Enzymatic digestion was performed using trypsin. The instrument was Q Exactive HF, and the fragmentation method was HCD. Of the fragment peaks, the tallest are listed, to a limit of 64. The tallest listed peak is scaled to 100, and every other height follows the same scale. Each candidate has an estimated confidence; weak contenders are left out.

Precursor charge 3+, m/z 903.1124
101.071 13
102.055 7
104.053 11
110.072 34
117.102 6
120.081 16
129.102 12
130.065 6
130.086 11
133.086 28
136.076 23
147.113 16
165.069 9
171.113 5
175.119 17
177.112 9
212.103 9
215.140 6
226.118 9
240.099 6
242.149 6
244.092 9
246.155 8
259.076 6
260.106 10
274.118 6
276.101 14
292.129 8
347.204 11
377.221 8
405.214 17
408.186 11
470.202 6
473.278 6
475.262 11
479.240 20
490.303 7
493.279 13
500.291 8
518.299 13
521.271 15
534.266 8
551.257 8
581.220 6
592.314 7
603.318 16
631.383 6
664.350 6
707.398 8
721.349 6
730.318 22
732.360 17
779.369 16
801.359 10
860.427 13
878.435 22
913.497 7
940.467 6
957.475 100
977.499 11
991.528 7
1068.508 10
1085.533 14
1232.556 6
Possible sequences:
1) IGSFLLQTLNEMQM[+15.9949]QPQEQQTAR (prob. 85%)
2) IGSFLLQTLNEM[+15.9949]QMQPQEQQTAR (prob. 15%)
The site of the modification is ambiguous.
Mods: oxidation on M14
Molecular formula: C114H187N33O39S2
Monoisotopic mass: 2706.3105 Da
Error: +1.8 ppm
Matched intensity: 54%
Cleavages seen: 14 of 22
Neutral mass: 2706.315 Da
Stretches of unproven order: I1-G2, S3-F4, Q7-Q13
Annotation for the first candidate:
101.071,Q immonium
102.055,E immonium
104.053,M immonium
120.081,F immonium
171.113,b2
175.119,y1
215.140,TL internal
226.118,QP internal
242.149,LQ internal
244.092,NE internal
246.155,y2
260.106,MQ internal
274.118,GSF-H2O internal
276.101,QM[+15.9949] internal
292.129,GSF internal
347.204,y3
377.221,a4
405.214,b4
475.262,y4
479.240,y8++
490.303,a5
500.291,b5-H2O
518.299,b5
534.266,y9-H2O++
603.318,y5
631.383,b6
732.360,y6
860.427,y7
957.475,y8
1068.508,y9-NH3
1085.533,y9
1232.556,y10